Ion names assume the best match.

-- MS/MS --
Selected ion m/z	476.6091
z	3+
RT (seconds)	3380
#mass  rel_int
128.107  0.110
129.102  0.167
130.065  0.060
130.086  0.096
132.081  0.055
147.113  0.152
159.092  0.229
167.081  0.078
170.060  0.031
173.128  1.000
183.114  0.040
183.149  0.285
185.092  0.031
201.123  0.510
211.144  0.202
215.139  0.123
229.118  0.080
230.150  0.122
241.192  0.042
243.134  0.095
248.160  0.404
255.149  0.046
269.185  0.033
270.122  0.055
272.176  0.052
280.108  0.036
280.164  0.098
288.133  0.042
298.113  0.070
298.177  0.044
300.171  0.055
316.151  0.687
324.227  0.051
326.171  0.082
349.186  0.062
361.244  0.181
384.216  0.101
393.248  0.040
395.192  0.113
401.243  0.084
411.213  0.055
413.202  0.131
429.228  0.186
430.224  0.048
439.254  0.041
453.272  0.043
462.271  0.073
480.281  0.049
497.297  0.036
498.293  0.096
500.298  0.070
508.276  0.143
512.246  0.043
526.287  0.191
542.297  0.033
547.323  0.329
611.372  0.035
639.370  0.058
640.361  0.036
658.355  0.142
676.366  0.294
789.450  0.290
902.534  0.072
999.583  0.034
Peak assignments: 147.113 y1 +K; 248.160 y2 +T; 361.244 y3 +L; 547.323 y4 +W; 676.366 y5 +E; 789.450 y6 +L; 902.534 y7 +L; 999.583 y8 +P; 500.298 y8 2+; 201.123 b2 +SI; 316.151 b3 +D; 526.287 b5 +LP; 639.370 b6 +L; 129.102 y1-H2O; 130.086 y1-NH3; 230.150 y2-H2O; 658.355 y5-H2O; 183.114 b2-H2O; 508.276 b5-H2O; 173.128 a2; 498.293 a5; 611.372 a6; 183.149 int. LP-CO; 211.144 int. LP; 215.139 int. LT; 229.118 int. ID; 243.134 int. LE; 272.176 int. WL-CO; 300.171 int. WL; 324.227 int. LPL; 326.171 int. DLP; 439.254 int. IDLP; 453.272 int. PLLE; 542.297 int. LLEW; 159.092 imm(W)
Shortlist:
1) SIDLPLLEWLTK | 0.99
Molecular formula: C68H110N14O19
Protein's organism: Homo sapiens
Observed mass: 1426.805 Da

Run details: The origin of the sample is Homo sapiens. Fragmentation was done with HCD.